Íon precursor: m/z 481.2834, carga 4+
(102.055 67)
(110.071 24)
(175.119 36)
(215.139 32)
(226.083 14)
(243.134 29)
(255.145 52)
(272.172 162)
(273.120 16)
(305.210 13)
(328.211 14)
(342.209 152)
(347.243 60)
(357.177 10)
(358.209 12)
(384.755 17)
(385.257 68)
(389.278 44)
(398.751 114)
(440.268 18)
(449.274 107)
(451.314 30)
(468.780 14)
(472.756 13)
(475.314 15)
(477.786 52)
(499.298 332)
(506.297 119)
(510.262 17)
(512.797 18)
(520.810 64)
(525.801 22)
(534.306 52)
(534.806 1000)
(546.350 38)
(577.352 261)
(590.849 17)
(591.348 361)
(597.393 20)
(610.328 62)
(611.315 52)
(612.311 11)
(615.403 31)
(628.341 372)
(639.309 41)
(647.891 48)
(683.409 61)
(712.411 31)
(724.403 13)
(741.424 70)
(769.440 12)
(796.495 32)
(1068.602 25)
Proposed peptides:
1. [+304.2054]-GLAHITGGGLLENLPR, near certain, 99%
Modifications: an iTRAQ 8-plex tag on the N-terminus
Calculated monoisotopic mass: 1921.1052 Da
Precursor error: -0.4 ppm
Matched intensity: 83%
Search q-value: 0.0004
Protein: Phosphoribosylformylglycinamidine cyclo-ligase (PHATRDRAFT_47067, B7G2B9)
Observed mass: 1921.104 Da
Order not fixed by the main ion series: G1-L2
Fragment matches: 102.055 -> Imm-E | 110.071 -> Imm-H | 175.119 -> y1 | 215.139 -> IT internal | 243.134 -> LE internal | 255.145 -> y2-NH3 | 272.172 -> y2 | 273.120 -> TGGG internal | 305.210 -> whole tag | 342.209 -> b4++ | 357.177 -> LEN internal | 385.257 -> y3 | 398.751 -> b5++ | 440.268 -> b6-H2O++ | 449.274 -> b6++ | 468.780 -> b7-H2O++ | 475.314 -> b2 | 477.786 -> b7++ | 499.298 -> y4 | 506.297 -> b8++ | 525.801 -> b9-H2O++ | 534.806 -> b9++ | 546.350 -> b3 | 591.348 -> b10++ | 610.328 -> y5-H2O | 611.315 -> y5-NH3 | 628.341 -> y5 | 647.891 -> b11++ | 683.409 -> b4 | 712.411 -> b12++ | 724.403 -> y14++ | 741.424 -> y6 | 769.440 -> b13++ | 796.495 -> b5 | 1068.602 -> b9

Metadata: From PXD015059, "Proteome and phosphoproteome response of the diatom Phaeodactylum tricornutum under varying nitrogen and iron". Species: Phaeodactylum tricornutum. Experimental condition: material: cells. Digest: trypsin. Analysis was carried out on LTQ Orbitrap Velos.